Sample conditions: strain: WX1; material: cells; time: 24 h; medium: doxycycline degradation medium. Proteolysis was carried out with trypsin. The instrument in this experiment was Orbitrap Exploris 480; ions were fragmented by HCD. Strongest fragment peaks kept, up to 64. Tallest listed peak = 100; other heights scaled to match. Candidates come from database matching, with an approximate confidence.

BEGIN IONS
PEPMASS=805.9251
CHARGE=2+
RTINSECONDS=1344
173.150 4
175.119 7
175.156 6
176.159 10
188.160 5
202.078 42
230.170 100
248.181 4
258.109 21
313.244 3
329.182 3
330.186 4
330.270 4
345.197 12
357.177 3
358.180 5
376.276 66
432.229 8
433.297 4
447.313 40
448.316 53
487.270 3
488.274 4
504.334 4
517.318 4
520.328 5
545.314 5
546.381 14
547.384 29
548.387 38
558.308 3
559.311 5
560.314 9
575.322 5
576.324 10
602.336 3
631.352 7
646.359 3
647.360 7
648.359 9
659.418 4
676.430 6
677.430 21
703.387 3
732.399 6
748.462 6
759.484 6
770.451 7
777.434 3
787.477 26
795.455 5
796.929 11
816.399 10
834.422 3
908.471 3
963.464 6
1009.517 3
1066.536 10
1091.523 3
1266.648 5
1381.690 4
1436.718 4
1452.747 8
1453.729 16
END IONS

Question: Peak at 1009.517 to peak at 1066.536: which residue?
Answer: The spacing comes out at 57.019. That corresponds to glycine (G), residue mass 57.021.

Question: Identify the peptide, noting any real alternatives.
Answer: [TMT6plex]-DSIGTMEQSGK[TMT6plex]
Match confidence: high, 99%

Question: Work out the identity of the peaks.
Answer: 376.276 (y1), 433.297 (y2), 520.328 (y3), 777.434 (y5), 908.471 (y6), 1009.517 (y7), 1066.536 (y8), 1266.648 (y10), 345.197 (b1), 432.229 (b2), 545.314 (b3), 602.336 (b4), 703.387 (b5), 834.422 (b6), 963.464 (b7), 1091.523 (b8), 517.318 (a3), 796.929 (parent-H2O++), 230.170 (whole tag)

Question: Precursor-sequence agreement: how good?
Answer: Against the calculated m/z of 805.9266, the error is -1.9 ppm.

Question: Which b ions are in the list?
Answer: b1, b2, b3, b4, b5, b6, b7 and b8.

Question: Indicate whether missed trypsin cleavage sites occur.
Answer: There are none.